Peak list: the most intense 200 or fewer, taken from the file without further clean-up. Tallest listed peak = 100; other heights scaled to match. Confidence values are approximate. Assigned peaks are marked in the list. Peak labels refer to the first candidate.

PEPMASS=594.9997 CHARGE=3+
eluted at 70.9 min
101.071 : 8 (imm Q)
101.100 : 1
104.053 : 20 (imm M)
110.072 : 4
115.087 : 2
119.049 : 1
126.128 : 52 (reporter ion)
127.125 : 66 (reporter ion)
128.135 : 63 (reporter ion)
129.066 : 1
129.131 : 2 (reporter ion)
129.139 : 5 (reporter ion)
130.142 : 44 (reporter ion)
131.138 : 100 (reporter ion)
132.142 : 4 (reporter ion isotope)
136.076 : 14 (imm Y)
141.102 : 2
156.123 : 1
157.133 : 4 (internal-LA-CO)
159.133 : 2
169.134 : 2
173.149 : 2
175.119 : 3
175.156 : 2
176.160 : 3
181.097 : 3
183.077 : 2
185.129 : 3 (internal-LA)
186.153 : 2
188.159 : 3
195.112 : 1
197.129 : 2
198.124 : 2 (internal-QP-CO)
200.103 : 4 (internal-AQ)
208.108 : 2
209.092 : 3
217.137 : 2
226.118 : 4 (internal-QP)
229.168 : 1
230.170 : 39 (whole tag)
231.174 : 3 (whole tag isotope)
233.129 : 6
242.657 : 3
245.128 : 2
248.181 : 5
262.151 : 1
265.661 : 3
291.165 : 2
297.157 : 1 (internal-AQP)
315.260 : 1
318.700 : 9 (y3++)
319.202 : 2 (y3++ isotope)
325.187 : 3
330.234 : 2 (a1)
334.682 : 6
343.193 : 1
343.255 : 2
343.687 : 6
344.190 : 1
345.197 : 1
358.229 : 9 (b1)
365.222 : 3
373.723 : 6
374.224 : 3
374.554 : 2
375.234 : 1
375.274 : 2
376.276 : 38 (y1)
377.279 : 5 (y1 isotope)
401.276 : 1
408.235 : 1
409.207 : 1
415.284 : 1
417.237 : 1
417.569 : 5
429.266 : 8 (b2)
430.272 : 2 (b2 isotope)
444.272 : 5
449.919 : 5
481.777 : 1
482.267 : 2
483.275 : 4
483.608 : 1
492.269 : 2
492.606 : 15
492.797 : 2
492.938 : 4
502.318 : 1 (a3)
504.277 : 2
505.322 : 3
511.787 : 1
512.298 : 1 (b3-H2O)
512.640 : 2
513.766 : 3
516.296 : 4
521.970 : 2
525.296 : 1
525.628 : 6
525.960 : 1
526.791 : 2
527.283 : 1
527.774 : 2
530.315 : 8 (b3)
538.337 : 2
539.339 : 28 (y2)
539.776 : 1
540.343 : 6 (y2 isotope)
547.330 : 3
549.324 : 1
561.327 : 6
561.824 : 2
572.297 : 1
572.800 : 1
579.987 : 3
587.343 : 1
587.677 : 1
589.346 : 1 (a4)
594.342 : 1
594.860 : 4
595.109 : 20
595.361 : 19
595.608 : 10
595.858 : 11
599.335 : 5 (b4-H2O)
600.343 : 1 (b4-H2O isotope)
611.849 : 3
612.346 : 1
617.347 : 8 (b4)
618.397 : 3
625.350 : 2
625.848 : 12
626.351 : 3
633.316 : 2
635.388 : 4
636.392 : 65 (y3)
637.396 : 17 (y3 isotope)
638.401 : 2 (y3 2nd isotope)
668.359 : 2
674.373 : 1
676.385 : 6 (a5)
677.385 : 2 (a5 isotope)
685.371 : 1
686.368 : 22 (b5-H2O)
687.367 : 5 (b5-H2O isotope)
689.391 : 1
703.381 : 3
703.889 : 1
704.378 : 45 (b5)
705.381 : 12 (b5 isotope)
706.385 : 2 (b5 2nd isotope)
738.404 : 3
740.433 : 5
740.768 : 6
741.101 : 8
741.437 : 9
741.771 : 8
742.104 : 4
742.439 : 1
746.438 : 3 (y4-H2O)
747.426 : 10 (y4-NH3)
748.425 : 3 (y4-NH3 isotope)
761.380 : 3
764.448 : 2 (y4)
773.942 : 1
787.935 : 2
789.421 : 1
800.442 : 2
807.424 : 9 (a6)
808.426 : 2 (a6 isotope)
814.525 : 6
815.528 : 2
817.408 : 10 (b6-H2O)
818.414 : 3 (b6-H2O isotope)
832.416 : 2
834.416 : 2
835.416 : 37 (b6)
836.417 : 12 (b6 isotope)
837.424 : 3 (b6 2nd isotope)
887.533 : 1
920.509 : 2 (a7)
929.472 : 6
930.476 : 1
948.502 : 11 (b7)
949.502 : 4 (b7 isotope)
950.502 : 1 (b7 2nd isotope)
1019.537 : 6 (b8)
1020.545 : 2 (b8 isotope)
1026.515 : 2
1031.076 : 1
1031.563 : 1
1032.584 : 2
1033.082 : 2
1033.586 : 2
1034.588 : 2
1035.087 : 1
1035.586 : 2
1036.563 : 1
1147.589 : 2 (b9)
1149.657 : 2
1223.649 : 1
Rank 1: (+229.16)-QATSSMLAQPYK(+229.16) [99%]
Molecular formula: C73[13C]8H133N17[15N]2O23S; Theoretical neutral mass: 1781.9752 Da; Mass error: +1.2 ppm; Share of listed intensity explained: 68%; Cleavages seen: 11 of 11; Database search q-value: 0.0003; Protein: Complement C3 (C3, A0ABI8ASK7); Position in protein: 435-446; Taxon: Felis catus

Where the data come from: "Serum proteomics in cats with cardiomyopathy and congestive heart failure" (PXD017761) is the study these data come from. Origin (species): Felis catus. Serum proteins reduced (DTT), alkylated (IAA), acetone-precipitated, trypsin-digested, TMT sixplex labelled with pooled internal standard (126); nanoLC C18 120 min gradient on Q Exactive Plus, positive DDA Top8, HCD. Sample details: material: serum. Enzymatic digestion was performed using trypsin.